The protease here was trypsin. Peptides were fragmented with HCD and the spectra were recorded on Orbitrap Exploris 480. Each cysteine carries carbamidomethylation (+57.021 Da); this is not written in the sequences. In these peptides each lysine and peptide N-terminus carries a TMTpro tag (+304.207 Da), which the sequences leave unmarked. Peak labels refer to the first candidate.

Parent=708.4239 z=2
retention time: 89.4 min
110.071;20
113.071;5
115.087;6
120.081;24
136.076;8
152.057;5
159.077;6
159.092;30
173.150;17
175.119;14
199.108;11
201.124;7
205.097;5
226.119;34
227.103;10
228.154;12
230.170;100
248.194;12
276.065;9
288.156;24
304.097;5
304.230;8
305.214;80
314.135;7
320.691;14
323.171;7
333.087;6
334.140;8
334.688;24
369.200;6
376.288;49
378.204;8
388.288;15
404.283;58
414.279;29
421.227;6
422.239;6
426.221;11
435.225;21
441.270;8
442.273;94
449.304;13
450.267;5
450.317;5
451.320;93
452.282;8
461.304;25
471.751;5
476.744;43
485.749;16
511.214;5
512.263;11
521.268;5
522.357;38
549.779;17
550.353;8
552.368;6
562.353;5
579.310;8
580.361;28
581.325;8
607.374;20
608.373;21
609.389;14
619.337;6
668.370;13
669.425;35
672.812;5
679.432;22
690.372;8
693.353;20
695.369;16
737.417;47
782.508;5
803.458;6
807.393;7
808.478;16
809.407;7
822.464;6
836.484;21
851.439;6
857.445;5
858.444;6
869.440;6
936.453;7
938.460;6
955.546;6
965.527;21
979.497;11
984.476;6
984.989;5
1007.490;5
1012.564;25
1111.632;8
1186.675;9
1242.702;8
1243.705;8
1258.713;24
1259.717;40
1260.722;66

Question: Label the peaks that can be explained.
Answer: [(451.32, "y1"), (580.36, "y2"), (679.43, "y3"), (808.48, "y4"), (955.55, "y5"), (1012.56, "y6"), (404.28, "b1"), (461.30, "b2"), (608.37, "b3"), (737.42, "b4"), (836.48, "b5"), (965.53, "b6"), (562.35, "y2-H2O"), (376.29, "a1"), (334.14, "internal GFE"), (120.08, "imm F"), (305.21, "whole tag")]

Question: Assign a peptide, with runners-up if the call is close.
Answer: VGFEVEK (near certain, 99%)